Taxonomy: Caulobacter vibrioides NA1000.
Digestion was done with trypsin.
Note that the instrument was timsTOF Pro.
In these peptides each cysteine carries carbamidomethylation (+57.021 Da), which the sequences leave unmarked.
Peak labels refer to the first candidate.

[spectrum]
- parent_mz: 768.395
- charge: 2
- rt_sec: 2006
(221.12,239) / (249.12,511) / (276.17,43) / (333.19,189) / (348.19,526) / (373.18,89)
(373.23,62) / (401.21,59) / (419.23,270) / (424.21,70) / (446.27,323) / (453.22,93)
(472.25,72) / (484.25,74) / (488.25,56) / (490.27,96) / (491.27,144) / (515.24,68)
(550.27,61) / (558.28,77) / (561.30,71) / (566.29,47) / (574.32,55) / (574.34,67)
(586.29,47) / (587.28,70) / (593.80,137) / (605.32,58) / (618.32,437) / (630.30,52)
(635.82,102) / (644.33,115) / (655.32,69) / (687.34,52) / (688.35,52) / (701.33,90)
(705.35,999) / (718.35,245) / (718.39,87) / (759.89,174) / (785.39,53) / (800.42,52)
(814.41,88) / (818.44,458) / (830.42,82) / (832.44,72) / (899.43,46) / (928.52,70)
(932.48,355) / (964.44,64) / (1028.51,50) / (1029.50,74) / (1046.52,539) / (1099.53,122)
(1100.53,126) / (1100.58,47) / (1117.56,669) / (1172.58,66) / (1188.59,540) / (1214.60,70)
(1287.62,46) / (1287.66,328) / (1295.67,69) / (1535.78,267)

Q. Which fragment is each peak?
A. y(2) = 276.17, y(3) = 333.19, y(4) = 446.27, y(5) = 561.30, y(6) = 618.32, y(7) = 705.35, y(8) = 818.44, y(9) = 932.48, y(10) = 1046.52, y(11) = 1117.56, y(12) = 1188.59, y(13) = 1287.66, y(13) 2+ = 644.33, b(2) = 249.12, b(3) = 348.19, b(4) = 419.23, b(5) = 490.27, b(7) = 718.35, y(7)-H2O = 687.34, y(8)-H2O = 800.42, y(10)-H2O = 1028.51, y(10)-NH3 = 1029.50, y(10)-NH3 2+ = 515.24, y(11)-H2O = 1099.53, y(11)-NH3 = 1100.53, y(11)-H2O 2+ = 550.27, y(13)-NH3 2+ = 635.82, b(4)-H2O = 401.21, b(5)-H2O = 472.25, b(6)-H2O = 586.29, b(6)-NH3 = 587.28, b(7)-NH3 = 701.33, b(8)-NH3 = 814.41, a(2) = 221.12, precursor-NH3 2+ = 759.89, precursor = 1535.78

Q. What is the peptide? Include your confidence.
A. TFVAANNLSGDIGTR
Reliability: very strong

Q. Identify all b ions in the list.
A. b2, b3, b4, b5 and b7.

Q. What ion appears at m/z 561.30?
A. The ion observed at m/z 561.30 is y(5). It represents the last 5 residues (DIGTR), charge 1+.